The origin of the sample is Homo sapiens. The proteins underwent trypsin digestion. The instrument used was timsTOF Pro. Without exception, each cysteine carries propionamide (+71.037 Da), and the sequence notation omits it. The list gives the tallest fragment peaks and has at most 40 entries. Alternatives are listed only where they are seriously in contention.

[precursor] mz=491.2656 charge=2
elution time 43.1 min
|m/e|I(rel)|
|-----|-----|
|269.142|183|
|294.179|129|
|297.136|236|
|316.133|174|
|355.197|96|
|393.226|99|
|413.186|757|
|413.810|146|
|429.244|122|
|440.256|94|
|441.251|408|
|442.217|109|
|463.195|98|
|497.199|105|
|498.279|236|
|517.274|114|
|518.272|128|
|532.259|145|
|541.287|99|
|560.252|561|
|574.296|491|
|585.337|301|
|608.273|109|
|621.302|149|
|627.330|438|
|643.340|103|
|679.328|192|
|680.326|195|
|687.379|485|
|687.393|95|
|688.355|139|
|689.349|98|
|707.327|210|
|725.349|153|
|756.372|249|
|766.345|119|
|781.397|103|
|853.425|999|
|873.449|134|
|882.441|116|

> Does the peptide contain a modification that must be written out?
No modification to report.

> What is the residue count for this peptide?
The peptide has 7 residues.

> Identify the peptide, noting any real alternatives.
KPEWFFK
Certainty: confident

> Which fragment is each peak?
294.179 y2, 355.197 b3, 441.251 y3, 463.195 EWF internal, 560.252 PEWF internal, 627.330 y4, 688.355 b5, 756.372 y5, 853.425 y6

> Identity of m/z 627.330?
m/z 627.330 is labelled y4, which refers to the last 4 residues (WFFK), charge 1+.

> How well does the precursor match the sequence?
Using the theoretical m/z of 491.2633, one obtains an error of +4.7 ppm.

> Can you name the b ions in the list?
b3 and b5.